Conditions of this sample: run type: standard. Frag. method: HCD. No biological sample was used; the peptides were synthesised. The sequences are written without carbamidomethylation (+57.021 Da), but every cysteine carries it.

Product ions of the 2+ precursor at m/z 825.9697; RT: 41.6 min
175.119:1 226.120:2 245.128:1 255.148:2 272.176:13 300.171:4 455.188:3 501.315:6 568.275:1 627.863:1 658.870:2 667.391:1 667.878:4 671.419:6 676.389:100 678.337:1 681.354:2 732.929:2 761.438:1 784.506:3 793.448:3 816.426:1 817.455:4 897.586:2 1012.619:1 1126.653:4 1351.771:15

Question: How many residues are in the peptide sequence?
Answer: Residues: 14.

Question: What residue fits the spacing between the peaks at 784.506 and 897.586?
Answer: Here the gap is 113.080, a match for leucine or isoleucine (L/I) with its residue mass of 113.084.

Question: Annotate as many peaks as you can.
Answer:
m/z 175.119: y1
m/z 501.315: y4
m/z 671.419: y6
m/z 784.506: y7
m/z 897.586: y8
m/z 1012.619: y9
m/z 1126.653: y10
m/z 627.863: y11^2
m/z 1351.771: y12
m/z 676.389: y12^2
m/z 732.929: y13^2
m/z 300.171: b2
m/z 667.391: y12-18^2
m/z 667.878: y12-17^2
m/z 272.176: a2
m/z 817.455: prec-17^2
m/z 226.120: int. PQ
m/z 455.188: int. PQND
m/z 568.275: int. PQNDL
m/z 681.354: int. PQNDLL

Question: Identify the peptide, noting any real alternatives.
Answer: WIPQNDLLGLPKTR
Match confidence: 99%

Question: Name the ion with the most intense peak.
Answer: m/z 676.389 corresponds to y12^2, i.e. the last 12 residues (PQNDLLGLPKTR), charge 2+.

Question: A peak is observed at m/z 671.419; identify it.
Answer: For m/z 671.419, the assignment is y6: the last 6 residues (GLPKTR), charge 1+.

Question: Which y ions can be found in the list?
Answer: y1, y4, y6, y7, y8, y9, y10, y11, y12 and y13.

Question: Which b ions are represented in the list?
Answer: b2.